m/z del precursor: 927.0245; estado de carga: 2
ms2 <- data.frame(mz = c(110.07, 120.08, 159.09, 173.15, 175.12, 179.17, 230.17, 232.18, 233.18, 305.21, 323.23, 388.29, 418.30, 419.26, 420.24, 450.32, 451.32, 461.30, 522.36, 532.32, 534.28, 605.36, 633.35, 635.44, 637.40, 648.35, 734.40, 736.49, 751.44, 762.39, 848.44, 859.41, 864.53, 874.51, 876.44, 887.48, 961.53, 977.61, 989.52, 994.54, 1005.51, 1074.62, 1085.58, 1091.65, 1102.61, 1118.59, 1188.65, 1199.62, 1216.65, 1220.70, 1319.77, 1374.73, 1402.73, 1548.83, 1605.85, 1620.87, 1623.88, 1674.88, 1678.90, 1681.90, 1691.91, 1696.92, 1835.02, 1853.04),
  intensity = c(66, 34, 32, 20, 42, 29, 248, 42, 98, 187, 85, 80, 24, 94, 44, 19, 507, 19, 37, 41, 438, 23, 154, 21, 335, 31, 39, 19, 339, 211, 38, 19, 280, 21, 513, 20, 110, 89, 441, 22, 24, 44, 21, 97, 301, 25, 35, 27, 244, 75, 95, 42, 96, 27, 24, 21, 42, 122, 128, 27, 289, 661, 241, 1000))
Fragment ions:
- parent, 1853.04
- b(5), 876.44
- y(1), 451.32
- b(6), 989.52
- b(2), 534.28
- y(3), 751.44
- y(2), 637.40
- b(7), 1102.61
- y(4), 864.53
- b(8), 1216.65
- b(4), 762.39
- intact tag, 305.21
- b(3), 633.35
- a(6), 961.53
- y(6), 1091.65
- b(9), 1402.73
- y(8), 1319.77
- b(1), 419.26
- y(5), 977.61
- y(7), 1220.70
- y(6)-NH3, 1074.62
- a(9), 1374.73
- a(4), 734.40
- a(5), 848.44
- a(8), 1188.65
- Imm-W, 159.09
- b(8)-NH3, 1199.62
- a(3), 605.36
- b(7)-NH3, 1085.58
- b(5)-NH3, 859.41
Rank 1: (tmtpro)-NDVENILNWK(tmtpro) - 0.99
Chemical formula: C71[13C]14H135N17[15N]4O24
Monoisotopic mass: 1852.0340 Da
Mass error: +0.2 ppm
Explained intensity: 69%
From protein: Cytoplasmic aconitate hydratase (LOC103055484, A0A9F5J0C0)
Location: 58-67
Species: Python bivittatus
Observed mass: 1852.034 Da

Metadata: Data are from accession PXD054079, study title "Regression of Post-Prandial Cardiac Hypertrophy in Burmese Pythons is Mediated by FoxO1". The biological material was derived from Python bivittatus. Experimental condition: material: heart ventricle tissue; mixed: pooled feeding timepoints (TMT multiplex). Proteins were digested with trypsin. Spectra were acquired on Q Exactive HF-X. Charge deconvolution was applied to those fragments whose charge was readable.